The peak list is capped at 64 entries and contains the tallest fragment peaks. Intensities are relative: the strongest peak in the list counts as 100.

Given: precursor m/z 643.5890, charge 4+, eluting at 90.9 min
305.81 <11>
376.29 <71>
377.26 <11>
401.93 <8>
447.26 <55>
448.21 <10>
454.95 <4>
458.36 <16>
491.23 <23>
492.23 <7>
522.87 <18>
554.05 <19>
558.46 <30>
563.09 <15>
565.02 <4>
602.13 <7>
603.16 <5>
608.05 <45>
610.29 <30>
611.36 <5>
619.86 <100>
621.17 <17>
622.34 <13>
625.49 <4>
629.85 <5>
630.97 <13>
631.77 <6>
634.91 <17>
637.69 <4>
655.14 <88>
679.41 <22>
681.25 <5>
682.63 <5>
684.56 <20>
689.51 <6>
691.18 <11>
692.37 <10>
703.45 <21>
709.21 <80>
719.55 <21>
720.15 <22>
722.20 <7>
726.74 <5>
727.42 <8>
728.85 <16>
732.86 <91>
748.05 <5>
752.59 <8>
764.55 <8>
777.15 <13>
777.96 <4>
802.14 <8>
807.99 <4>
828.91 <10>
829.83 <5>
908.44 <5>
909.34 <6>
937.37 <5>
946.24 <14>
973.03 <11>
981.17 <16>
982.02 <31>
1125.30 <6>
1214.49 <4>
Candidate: [+229.1629]-TTEQLIEAVNNGDFEAYAK[+229.1629]
Chance of being right: 99%
Runners-up: n/a
Formula: C108[13C]8H181N25[15N]2O38
Calculated monoisotopic mass: 2570.3270 Da
Matched intensity: 33%
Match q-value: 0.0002
Protein: Calcium/calmodulin-dependent protein kinase type II subunit beta (Camk2b, P28652)
Taxon: Mus musculus
Neutral mass: 2570.327 Da
Peaks accounted for: 376.29 (y1) | 447.26 (y2) | 610.29 (y3) | 305.81 (y3++) | 681.25 (y4) | 679.41 (y10++) | 728.85 (y11++) | 764.55 (y12++) | 828.91 (y13++) | 689.51 (b4) | 458.36 (b6++) | 522.87 (b7++) | 558.46 (b8++) | 1214.49 (b9) | 608.05 (b9++) | 807.99 (b13++) | 946.24 (b15++) | 377.26 (y1 isotope) | 448.21 (y2 isotope) | 611.36 (y3 isotope)

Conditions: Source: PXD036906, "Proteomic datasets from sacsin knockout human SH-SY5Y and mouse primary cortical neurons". The sample is from Mus musculus. Proteins were subjected to digestion with trypsin. Fragmentation mode: CID. Fragments were measured at unit resolution, so match them within 0.5 m/z.